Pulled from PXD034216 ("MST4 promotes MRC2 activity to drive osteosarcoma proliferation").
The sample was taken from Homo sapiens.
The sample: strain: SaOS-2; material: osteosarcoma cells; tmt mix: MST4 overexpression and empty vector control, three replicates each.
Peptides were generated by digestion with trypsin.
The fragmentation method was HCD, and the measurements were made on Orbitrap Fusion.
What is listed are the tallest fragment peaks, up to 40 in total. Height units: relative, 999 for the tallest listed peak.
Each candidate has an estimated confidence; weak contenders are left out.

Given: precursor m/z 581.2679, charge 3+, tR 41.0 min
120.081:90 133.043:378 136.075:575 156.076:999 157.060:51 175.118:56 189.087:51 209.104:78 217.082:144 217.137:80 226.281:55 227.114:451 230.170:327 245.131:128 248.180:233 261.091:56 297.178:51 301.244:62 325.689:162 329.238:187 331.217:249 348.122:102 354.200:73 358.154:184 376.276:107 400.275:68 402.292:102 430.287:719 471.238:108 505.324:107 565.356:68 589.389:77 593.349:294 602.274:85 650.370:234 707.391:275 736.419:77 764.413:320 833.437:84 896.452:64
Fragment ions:
ion	m/z
imm(C(cam))	133.04
imm(Y)	136.08
y(1)	156.08
int. SE-CO	189.09
y(2)-H2O	209.10
int. SE	217.08
int. ML-CO	217.14
y(2)	227.11
tag ion	230.17
int. ML	245.13
int. EM	261.09
b(1)	331.22
int. SEM	348.12
y(3)	358.15
a(2)	402.29
b(2)	430.29
y(4)	471.24
a(3)	565.36
b(3)	593.35
y(5)	602.27
b(4)	650.37
b(5)	707.39
a(6)	736.42
b(6)	764.41
Candidate sequences:
- [TMT6plex]-TVYGGGC[Carbamidomethyl]SEMLMAH [99%]
Intensity explained: 80%
From protein: T-complex protein 1 subunit beta (CCT2, P78371)
Residues: 406-419
Measured neutral mass: 1740.782 Da
Cleavage: one end was not made by the enzyme
Residues the ladder does not order: C7-E9